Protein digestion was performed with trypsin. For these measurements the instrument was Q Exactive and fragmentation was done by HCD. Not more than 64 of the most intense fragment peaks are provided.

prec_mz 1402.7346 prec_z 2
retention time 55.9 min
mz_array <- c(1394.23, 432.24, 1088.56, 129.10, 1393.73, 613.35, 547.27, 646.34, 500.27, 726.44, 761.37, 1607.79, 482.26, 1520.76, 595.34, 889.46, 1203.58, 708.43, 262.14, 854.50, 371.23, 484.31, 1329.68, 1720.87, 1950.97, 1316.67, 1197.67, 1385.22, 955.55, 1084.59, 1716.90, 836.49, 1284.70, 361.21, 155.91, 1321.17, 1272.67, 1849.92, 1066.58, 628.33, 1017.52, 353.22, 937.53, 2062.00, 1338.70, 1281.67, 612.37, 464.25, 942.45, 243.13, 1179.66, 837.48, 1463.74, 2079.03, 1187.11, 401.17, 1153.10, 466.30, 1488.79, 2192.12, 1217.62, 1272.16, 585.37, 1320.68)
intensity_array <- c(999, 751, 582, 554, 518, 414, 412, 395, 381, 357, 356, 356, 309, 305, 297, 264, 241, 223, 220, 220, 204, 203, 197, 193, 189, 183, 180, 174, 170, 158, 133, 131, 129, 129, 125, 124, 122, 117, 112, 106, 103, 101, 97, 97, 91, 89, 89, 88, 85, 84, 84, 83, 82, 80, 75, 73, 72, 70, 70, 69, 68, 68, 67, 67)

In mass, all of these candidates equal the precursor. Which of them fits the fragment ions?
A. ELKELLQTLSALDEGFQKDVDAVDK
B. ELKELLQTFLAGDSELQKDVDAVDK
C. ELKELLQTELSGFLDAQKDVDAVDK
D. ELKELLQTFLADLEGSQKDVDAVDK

(C)

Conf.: near certain
Peak assignments: y1-H2O at 129.10 | b2 at 243.13 | y2 at 262.14 | b3-H2O at 353.22 | y3 at 361.21 | b3 at 371.23 | int(DVDA) at 401.17 | y4 at 432.24 | b4-H2O at 482.26 | int(LKEL) at 484.31 | b4 at 500.27 | y5 at 547.27 | b5-H2O at 595.34 | b5 at 613.35 | y6-H2O at 628.33 | y6 at 646.34 | b6-H2O at 708.43 | b6 at 726.44 | y7 at 761.37 | b7-H2O at 836.49 | b7-NH3 at 837.48 | b7 at 854.50 | y8 at 889.46 | b8-H2O at 937.53 | b8 at 955.55 | y9 at 1017.52 | b9-H2O at 1066.58 | b9 at 1084.59 | y10 at 1088.56 | y21^2 at 1153.10 | b10-H2O at 1179.66 | b21^2 at 1187.11 | b10 at 1197.67 | y11 at 1203.58 | y22^2 at 1217.62 | b23^2 at 1272.16 | y23-H2O^2 at 1272.67 | y23^2 at 1281.67 | b11 at 1284.70 | y12 at 1316.67 | b24-H2O^2 at 1320.68 | b24-NH3^2 at 1321.17 | b24^2 at 1329.68 | prec-H2O^2 at 1393.73 | prec-NH3^2 at 1394.23 | y13 at 1463.74 | b13 at 1488.79 | y14 at 1520.76 | y15 at 1607.79 | b15 at 1716.90 | y16 at 1720.87 | y17 at 1849.92 | y18 at 1950.97 | y19-NH3 at 2062.00 | y19 at 2079.03 | y20 at 2192.12